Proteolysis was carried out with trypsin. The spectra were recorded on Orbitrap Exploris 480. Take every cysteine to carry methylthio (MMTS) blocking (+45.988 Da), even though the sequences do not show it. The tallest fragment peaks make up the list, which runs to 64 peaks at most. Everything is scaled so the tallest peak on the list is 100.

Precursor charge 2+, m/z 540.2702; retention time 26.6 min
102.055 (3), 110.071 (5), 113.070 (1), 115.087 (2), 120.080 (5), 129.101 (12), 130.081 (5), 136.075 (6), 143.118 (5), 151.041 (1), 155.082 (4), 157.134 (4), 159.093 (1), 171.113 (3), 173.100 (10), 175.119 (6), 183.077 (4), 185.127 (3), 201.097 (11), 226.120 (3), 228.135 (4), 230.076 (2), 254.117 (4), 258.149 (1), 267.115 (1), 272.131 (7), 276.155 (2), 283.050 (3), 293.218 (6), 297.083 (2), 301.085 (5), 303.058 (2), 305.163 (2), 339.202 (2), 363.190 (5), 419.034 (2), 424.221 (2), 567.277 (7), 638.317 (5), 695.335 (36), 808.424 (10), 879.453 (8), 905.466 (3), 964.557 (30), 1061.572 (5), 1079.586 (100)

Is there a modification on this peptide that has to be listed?
No modification to report.

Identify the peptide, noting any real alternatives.
EAALGAGFSEK
Est. probability: 0.99

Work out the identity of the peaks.
m/z 102.055: a1+
m/z 120.080: imm. F
m/z 129.101: y1-H2O+
m/z 183.077: b2-H2O+
m/z 254.117: b3-H2O+
m/z 258.149: y2-H2O+
m/z 276.155: y2+
m/z 363.190: y3+
m/z 424.221: b5-H2O+
m/z 567.277: y5+
m/z 638.317: y6+
m/z 695.335: y7+
m/z 808.424: y8+
m/z 879.453: y9+

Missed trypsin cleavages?
None present.